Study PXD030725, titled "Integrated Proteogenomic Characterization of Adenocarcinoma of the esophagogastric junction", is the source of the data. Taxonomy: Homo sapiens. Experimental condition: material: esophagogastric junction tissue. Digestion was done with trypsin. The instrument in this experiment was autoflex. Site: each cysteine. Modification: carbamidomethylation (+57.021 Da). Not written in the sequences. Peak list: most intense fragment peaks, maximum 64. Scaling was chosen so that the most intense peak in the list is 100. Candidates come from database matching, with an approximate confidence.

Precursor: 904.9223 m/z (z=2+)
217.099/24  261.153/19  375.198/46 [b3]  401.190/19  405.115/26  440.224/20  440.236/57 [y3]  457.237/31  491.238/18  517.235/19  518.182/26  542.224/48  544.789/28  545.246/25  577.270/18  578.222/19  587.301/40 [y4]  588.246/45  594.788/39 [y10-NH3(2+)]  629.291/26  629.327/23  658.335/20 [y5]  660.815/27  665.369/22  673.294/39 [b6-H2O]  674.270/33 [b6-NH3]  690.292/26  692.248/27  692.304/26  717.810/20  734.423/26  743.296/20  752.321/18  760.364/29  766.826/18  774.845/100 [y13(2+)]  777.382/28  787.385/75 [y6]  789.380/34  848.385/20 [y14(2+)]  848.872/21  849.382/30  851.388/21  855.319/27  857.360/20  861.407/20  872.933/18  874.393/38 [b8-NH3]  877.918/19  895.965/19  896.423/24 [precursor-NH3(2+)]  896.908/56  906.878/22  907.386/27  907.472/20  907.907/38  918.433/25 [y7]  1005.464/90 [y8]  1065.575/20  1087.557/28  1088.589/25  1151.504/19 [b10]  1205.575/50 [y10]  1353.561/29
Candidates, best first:
- IFNDNSLSMEAFQHR	99%
Modified residues: none
Molecular formula: C78H117N23O25S
Monoisotopic mass: 1807.8312 Da
Matched intensity: 37%
Cleavages seen: 10 of 14
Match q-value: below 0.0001
Observed mass: 1807.830 Da
Order not fixed by the main ion series: D4-N5, S6-L7, Q13-R15